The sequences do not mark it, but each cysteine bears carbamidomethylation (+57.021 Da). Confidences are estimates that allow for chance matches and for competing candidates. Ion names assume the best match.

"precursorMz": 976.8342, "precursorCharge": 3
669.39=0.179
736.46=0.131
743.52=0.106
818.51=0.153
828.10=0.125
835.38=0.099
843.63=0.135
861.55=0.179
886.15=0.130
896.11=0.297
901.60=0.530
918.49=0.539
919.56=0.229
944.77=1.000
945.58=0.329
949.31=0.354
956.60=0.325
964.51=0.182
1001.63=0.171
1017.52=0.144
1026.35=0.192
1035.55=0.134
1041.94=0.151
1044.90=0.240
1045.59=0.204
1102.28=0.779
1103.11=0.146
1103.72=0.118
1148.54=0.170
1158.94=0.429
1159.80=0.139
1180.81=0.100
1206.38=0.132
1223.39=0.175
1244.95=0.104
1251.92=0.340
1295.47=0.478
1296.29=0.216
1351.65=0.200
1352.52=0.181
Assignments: 861.55 y8 | 918.49 y9 +G | 1017.52 y10 +V | 896.11 y16++ | 944.77 y17++ +P | 1044.90 y19++ +SL | 1102.28 y20++ +D | 1158.94 y21++ +L | 1223.39 y22++ +E | 1251.92 y23++ +G | 1295.47 y24++ +S | 1351.65 y25++ +L | 818.51 b15++ | 956.60 b17++ +YL | 1148.54 b21++ | 919.56 y9 isotope
Potential peptides:
1) LILSGELDSLPEQAFYLVGNIDEATAK plus a sodium ion in place of a proton (+21.982 Da), site not determined (40%)
2) another sequence or form (60%)
Neutral mass: 2927.481 Da

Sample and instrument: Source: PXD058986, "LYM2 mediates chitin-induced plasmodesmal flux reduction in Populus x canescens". The sample analysed here came from Populus tremula x Populus alba. Conditions of this sample: strain: INRA 717-1B4; material: leaf; extract: chitin bead affinity pull-down, SDS-PAGE gel slice in-gel tryptic digest. The proteins underwent trypsin digestion. The peptides were measured on LTQ Orbitrap Velos. Fragments were measured at unit resolution, so match them within 0.5 m/z.